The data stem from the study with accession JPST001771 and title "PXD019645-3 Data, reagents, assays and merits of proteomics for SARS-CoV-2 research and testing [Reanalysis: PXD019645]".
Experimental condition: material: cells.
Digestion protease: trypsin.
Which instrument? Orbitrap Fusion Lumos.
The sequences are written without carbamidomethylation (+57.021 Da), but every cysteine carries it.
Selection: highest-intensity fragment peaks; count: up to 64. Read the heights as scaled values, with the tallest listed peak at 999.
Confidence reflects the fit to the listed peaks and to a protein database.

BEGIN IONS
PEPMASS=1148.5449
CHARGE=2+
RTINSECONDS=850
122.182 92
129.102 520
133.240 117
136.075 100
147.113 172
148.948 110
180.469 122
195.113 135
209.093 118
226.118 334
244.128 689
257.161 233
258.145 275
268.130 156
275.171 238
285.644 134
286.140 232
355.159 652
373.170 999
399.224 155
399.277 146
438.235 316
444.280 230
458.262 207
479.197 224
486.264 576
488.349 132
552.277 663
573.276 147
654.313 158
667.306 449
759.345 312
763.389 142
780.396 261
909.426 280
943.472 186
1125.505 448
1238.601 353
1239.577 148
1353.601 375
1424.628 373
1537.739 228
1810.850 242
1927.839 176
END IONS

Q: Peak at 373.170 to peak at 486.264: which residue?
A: The residue matching the gap of 113.094 is leucine or isoleucine (L/I), residue mass 113.084.

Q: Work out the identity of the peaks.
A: {"y1": 147.11, "y2": 275.17, "y3": 438.24, "y4": 552.28, "y5": 667.31, "y6": 780.40, "y7": 909.43, "y9": 1125.51, "y10": 1238.60, "y11": 1353.60, "y12": 1424.63, "y13": 1537.74, "y16": 1810.85, "b2": 244.13, "b3": 373.17, "b4": 486.26, "b7": 759.35, "b9": 943.47, "y1-H2O": 129.10, "y2-H2O": 257.16, "y2-NH3": 258.15, "b2-H2O": 226.12, "b3-H2O": 355.16, "a4": 458.26, "immonium Y": 136.08}

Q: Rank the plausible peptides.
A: DKEISADLADLSEELDNYQK
Confidence: 99%
Other possibilities: none in contention

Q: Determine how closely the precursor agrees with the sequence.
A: The calculated m/z comes out at 1148.5450, for an error of -0.1 ppm.